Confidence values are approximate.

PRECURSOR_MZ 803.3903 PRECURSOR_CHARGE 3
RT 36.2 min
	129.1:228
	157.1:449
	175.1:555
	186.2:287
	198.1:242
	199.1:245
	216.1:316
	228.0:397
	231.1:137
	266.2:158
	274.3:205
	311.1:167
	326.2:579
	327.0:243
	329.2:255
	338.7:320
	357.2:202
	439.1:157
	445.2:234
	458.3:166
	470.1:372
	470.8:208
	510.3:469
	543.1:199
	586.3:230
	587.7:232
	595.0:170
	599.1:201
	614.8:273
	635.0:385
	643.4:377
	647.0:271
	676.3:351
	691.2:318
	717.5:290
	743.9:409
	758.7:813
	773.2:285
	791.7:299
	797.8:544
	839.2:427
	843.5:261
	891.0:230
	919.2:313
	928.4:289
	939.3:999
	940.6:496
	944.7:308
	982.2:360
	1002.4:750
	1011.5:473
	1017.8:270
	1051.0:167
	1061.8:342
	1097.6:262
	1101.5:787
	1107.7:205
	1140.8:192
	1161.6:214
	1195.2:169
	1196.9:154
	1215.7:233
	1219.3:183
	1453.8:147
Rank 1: QSASFGSPVHSEALAPESVSHQR [high, 90%]
Error: -1.1 ppm; Share of listed intensity explained: 26%; Bond coverage: 9 of 22; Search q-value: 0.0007; Protein: MKIAA4127 protein (Bltp3a, Q570Z6); Protein positions: 824-846; Taxon: Mus musculus; Neutral mass: 2407.149 Da; Residues whose order the peaks leave open: G6-S11, E12-A13, L14-A15, P16-Q22
Identified fragments: y1 (175.1), y8 (939.3), y8²⁺ (470.1), y18²⁺ (944.7), y19²⁺ (1017.8), y20²⁺ (1061.8), y22²⁺ (1140.8), b2 (216.1), b11²⁺ (543.1), b13²⁺ (643.4), y1-H2O (157.1), b2-H2O (198.1), b2-NH3 (199.1), b9-H2O (843.5), b4-NH3 or y6²⁺ (357.2)

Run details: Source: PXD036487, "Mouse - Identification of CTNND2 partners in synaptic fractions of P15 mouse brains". The analysed material came from Mus musculus. Sample conditions: strain: Swiss; material: brain synaptic membrane fraction; time: postnatal day 15. The proteins underwent trypsin digestion. Run on Orbitrap Fusion, fragmented with HCD. Fragment masses are of low resolution, good to about 0.5 m/z.